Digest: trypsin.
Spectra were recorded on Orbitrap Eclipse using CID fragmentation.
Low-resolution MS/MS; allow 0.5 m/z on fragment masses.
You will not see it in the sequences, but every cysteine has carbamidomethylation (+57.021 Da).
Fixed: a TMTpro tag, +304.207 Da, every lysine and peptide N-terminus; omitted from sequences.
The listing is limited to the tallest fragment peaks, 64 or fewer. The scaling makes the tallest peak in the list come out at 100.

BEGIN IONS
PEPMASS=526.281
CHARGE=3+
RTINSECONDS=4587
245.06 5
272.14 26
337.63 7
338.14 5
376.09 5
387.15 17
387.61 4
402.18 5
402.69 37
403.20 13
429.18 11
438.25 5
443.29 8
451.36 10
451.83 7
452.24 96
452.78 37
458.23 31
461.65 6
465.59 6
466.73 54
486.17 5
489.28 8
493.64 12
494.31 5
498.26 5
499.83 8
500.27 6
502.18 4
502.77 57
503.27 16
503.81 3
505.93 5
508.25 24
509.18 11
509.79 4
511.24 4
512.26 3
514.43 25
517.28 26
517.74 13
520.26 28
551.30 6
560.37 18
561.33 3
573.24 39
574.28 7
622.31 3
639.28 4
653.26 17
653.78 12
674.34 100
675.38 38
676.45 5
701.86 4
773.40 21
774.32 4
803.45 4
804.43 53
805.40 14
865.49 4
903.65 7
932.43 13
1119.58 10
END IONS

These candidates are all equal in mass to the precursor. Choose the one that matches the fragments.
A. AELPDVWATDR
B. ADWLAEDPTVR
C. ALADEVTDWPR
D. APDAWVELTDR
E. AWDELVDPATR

ALADEVTDWPR, listed as C.

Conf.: 99%
Labelled peaks: y2 272.14, y5^2 337.63, b1 376.09, y6^2 387.15, b5^2 402.69, y7^2 451.83, y3 458.23, b2 489.28, y8-H2O^2 500.27, b7^2 502.77, parent-H2O^3 520.26, b8-H2O^2 551.30, b3 560.37, b3 M+1 561.33, y4 573.24, y4 M+1 574.28, b9^2 653.26, y5 674.34, b10^2 701.86, y6 773.40, y6 M+1 774.32, b5 804.43, b5 M+1 805.40, b8 1119.58